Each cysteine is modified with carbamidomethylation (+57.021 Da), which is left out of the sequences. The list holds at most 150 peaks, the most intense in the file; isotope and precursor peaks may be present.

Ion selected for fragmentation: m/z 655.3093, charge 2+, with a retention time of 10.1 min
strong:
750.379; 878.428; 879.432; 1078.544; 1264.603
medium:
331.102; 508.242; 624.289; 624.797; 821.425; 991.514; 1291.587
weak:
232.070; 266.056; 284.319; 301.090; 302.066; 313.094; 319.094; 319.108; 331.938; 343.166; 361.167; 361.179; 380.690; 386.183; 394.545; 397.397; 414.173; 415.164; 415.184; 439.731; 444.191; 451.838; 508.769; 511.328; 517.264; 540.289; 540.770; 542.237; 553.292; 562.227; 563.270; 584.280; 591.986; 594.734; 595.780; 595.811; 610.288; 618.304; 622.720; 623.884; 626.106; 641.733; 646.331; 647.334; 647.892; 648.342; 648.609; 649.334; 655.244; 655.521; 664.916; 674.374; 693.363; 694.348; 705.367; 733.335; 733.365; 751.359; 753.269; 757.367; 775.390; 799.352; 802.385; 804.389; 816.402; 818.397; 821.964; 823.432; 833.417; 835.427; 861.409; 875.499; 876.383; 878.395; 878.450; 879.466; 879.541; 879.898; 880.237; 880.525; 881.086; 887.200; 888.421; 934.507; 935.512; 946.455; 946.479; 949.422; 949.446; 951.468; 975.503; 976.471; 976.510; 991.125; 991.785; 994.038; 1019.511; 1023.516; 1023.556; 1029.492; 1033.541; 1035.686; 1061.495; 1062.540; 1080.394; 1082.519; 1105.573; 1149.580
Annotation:
y3 +GER: 361.179
y4 +F: 508.242
y5 +K[+114.0317]: 750.379
y6 +Q: 878.428
y7 +I: 991.514
y8 +S: 1078.544
y9 +A: 1149.580
b2 +CA: 232.070
b3 +S: 319.108
b6 +IQK[+114.0317]: 802.385
b7 +F: 949.446
y3-H2O: 343.166
y5-NH3: 733.365
y6-NH3: 861.409
b3-H2O: 301.090
b4-H2O: 414.173
b5-H2O: 542.237
y6 13C: 879.432
Interpretation: CASIQK[+114.0317]FGER
Confidence in the match: 0.45
Other candidates: CASLQK[+114.0317]FGER (0.45)
Mass alone cannot separate the I and L versions.
Neutral mass: 1308.604 Da

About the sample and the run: The material is from Mus musculus. Experimental condition: material: zona pellucida from MII oocytes. Cleavage enzyme: trypsin.